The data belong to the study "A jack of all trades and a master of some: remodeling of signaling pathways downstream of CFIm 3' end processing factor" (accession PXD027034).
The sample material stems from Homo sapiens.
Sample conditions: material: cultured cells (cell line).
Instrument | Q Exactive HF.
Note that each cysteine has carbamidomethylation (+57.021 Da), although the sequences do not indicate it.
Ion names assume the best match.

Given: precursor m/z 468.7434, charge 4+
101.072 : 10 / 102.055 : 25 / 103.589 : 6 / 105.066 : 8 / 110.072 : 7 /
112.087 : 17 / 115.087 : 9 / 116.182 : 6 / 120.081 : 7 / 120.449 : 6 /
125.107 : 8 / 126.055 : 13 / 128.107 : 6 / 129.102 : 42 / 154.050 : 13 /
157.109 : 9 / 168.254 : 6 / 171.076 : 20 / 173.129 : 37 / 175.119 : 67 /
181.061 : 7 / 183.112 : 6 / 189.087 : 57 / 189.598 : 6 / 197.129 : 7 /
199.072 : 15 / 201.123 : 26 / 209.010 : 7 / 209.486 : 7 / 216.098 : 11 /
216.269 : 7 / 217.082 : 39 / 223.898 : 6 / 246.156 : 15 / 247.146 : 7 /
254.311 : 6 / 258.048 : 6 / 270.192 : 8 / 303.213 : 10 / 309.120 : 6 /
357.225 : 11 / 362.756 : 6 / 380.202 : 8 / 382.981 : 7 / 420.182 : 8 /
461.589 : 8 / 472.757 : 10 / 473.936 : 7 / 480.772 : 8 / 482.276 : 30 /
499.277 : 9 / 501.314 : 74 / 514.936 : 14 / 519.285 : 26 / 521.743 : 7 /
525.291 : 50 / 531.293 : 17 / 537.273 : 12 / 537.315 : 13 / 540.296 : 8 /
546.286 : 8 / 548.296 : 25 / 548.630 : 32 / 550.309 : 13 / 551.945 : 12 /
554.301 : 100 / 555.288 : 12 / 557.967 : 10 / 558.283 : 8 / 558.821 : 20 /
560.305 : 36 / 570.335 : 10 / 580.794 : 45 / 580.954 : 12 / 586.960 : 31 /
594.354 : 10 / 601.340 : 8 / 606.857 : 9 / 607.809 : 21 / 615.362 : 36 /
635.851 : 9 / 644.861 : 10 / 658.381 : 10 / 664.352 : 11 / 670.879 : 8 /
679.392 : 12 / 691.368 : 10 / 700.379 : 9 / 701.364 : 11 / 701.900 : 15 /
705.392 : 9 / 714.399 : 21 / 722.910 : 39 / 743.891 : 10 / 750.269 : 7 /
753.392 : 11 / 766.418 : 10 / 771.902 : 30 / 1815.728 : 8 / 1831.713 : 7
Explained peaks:
y1 +R 175.119
y2 +K 303.213
y4(2+) +TS 246.156
y10(2+) 607.809
y11(2+) +L 664.352
y14(2+) +SAG 771.902
y14(3+) 514.936
y1-H2O 157.109
y5-H3PO4 560.305
y10-H3PO4(2+) 558.821
y11-H3PO4(2+) 615.362
y13-H3PO4(2+) 679.392
y14-H3PO4(2+) 722.910
y15-H3PO4(2+) 766.418
a1 102.055
internal-SAG 216.098
R-NH3 immonium 112.087
Leading candidate: ELSSAGLTVLKDS(ph)TSKR, probability 45%; or ELSSAGLT(ph)VLKDSTSKR, probability 25%; or ELSSAGLTVLKDST(ph)SKR, probability 20%; or ELSSAGLTVLKDSTS(ph)KR, probability 10%